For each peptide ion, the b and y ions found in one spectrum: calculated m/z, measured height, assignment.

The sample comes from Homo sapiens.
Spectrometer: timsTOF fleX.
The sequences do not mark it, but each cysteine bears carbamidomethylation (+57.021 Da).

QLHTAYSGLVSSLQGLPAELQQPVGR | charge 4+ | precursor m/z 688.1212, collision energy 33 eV
801.389 / 34 "b7"
828.441 / 25 "b16++"
858.410 / 67 "b8"
876.968 / 52 "b17++"
926.505 / 54 "y8"
971.495 / 28 "b9"
977.007 / 96 "b19++"
997.543 / 14 "y9"
1018.560 / 61 "y20++"
1070.563 / 42 "b10"
1094.595 / 100 "y10"

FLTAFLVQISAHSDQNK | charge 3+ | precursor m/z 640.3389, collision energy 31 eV
886.401 / 44 "y8"
886.471 / 88 "y16++"
886.952 / 76 "b16++"
920.524 / 64 "b8"
999.485 / 100 "y9"
1127.544 / 91 "y10"

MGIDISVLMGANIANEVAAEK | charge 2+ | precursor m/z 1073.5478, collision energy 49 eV
829.449 / 100 "b8"
831.421 / 94 "y8"
944.505 / 58 "y9"
960.489 / 78 "b9"
1017.511 / 22 "b10"
1058.548 / 80 "y10"
1088.548 / 56 "b11"
1129.585 / 56 "y11"
1186.606 / 100 "y12"

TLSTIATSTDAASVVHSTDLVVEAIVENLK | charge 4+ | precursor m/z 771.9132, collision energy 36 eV
587.340 / 4 "b6"
715.435 / 3 "y6"
778.402 / 3 "b16++"
821.918 / 11 "b17++"
833.954 / 11 "y15++"
872.442 / 5 "b18++"
883.488 / 11 "y16++"
915.515 / 87 "y8"
929.955 / 39 "b19++"
933.023 / 6 "y17++"
976.539 / 32 "y18++"
986.497 / 100 "b20++"
991.494 / 14 "b10"
1012.057 / 30 "y19++"
1014.583 / 95 "y9"
1036.031 / 46 "b21++"
1047.576 / 25 "y20++"
1062.531 / 11 "b11"
1085.566 / 9 "b22++"
1105.089 / 10 "y21++"
1113.651 / 6 "y10"
1133.568 / 5 "b12"
1150.087 / 11 "b23++"
1155.613 / 8 "y22++"
1185.605 / 11 "b24++"
1199.129 / 2 "y23++"
1220.600 / 11 "b13"
1226.735 / 5 "y11"
1249.653 / 8 "y24++"
1319.669 / 2 "b14"
1341.714 / 2 "y26++"
1341.762 / 5 "y12"
1442.810 / 6 "y13"

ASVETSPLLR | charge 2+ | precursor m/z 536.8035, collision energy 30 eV
575.267 / 86 "b6"
815.462 / 36 "y7"
898.488 / 45 "b9"
914.531 / 100 "y8"
1001.563 / 82 "y9"

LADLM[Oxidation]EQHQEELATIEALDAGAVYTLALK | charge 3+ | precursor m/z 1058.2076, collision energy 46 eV
727.335 / 85 "b12++"
869.919 / 100 "b15++"
878.535 / 72 "y8"
934.441 / 71 "b16++"
935.556 / 71 "y9"
954.435 / 39 "b8"
969.959 / 83 "b17++"
1006.593 / 74 "y10"
1084.015 / 35 "b19++"
1119.533 / 76 "b20++"
1121.620 / 40 "y11"

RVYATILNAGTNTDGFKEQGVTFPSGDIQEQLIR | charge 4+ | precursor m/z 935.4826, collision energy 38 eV
774.394 / 65 "b15++"
899.531 / 57 "y7"
911.976 / 84 "b17++"
931.536 / 83 "b8"
976.497 / 79 "b18++"
1002.573 / 73 "b9"
1014.558 / 40 "y8"
1023.037 / 75 "y18++"
1040.526 / 78 "b19++"
1059.595 / 38 "b10"
1069.037 / 100 "b20++"
1071.579 / 100 "y9"
1118.572 / 94 "b21++"
1125.082 / 49 "y20++"
1158.611 / 48 "y10"
1160.642 / 87 "b11"

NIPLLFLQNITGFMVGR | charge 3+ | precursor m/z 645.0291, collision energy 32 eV
767.387 / 17 "y7"
853.477 / 30 "y15++"
880.471 / 13 "y8"
939.566 / 100 "b8"
994.514 / 71 "y9"
1053.609 / 68 "b9"
1122.572 / 51 "y10"

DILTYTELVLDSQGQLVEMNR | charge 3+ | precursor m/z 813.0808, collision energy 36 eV
549.245 / 6 "y4"
801.419 / 26 "y14++"
836.404 / 7 "b7"
889.456 / 28 "y7"
916.465 / 56 "y16++"
946.477 / 100 "y8"
949.488 / 88 "b8"
997.996 / 31 "y17++"
1048.520 / 74 "y18++"
1048.556 / 60 "b9"
1074.536 / 48 "y9"
1161.568 / 39 "y10"
1161.604 / 67 "y20++"
1161.640 / 6 "b10"
1276.667 / 35 "b11"

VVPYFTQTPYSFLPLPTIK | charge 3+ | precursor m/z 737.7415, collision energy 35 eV
459.260 / 36 "b4"
876.982 / 71 "y15++"
928.587 / 100 "y8"
936.483 / 48 "b8"
1007.040 / 63 "y17++"
1015.619 / 88 "y9"
1178.682 / 27 "y10"
1196.599 / 31 "b10"

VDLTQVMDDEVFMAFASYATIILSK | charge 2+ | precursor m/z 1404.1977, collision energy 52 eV
908.545 / 64 "y8"
995.577 / 69 "y9"
1066.614 / 39 "y10"
1146.498 / 100 "b10"
1213.683 / 39 "y11"

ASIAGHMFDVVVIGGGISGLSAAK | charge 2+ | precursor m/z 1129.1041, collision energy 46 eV
546.325 / 10 "y6"
917.505 / 100 "y11"
1029.482 / 47 "b10"
1030.589 / 34 "y12"
1129.658 / 38 "y13"